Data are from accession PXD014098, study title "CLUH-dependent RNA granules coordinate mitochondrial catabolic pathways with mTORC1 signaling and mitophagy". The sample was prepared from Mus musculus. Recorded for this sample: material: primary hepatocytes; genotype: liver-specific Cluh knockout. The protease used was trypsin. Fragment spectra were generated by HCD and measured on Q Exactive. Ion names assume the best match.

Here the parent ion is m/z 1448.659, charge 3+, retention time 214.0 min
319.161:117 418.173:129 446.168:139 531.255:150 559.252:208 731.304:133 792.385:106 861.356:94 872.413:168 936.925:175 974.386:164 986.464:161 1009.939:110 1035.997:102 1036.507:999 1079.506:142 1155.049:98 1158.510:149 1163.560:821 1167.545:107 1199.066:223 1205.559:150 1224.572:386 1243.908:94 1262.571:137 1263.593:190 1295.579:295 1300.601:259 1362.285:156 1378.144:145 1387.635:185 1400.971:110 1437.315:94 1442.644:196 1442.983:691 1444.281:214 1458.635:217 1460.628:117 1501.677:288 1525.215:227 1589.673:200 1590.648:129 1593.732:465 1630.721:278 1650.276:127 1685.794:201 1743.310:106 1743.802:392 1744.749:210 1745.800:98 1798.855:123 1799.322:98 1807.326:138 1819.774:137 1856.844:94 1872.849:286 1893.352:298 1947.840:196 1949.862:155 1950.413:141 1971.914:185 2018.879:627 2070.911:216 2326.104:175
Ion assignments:
y3: 319.161
y7: 792.385
y9: 1036.507
y10: 1167.545
y11: 1224.572
y12: 1387.635
y13: 1501.677
y14: 1630.721
y15: 1743.802
y15(2+): 872.413
y16: 1872.849
y16(2+): 936.925
y17: 1971.914
y17(2+): 986.464
y18(2+): 1035.997
y19(2+): 1079.506
y21: 2326.104
y21(2+): 1163.560
y22(2+): 1199.066
y25(2+): 1378.144
y27(2+): 1525.215
y28(2+): 1593.732
y29(2+): 1650.276
y30(2+): 1685.794
y31(2+): 1743.310
y32(2+): 1807.326
y34(2+): 1893.352
b4: 446.168
b5: 559.252
b7: 731.304
b9: 974.386
b11: 1158.510
b12: 1295.579
b13: 1458.635
b14: 1589.673
b16: 1819.774
b17: 1947.840
b18: 2018.879
b18(2+): 1009.939
b37(2+): 2070.911
y21-NH3(2+): 1155.049
a4: 418.173
a5: 531.255
parent-H2O(3+): 1442.644
parent-NH3(3+): 1442.983
Rank 1: GSDWLGDQDAIHYMTEQAPASVVELENYGMPFSRTEDGK (confidence 0.99)
PTMs: none
Molecular formula: C188H279N49O66S2
Backbone bonds with an ion: 27 of 38
Protein match: Succinate dehydrogenase [ubiquinone] flavoprotein subunit, mitochondrial (Sdha, Q8K2B3)
Location: 129-167
Species: Mus musculus
Precursor neutral mass: 4342.955 Da
Residues the ladder does not order: G1-W4, G6-D7, T15-E16, P19-A20, P31-F32, S33-E36, G38-K39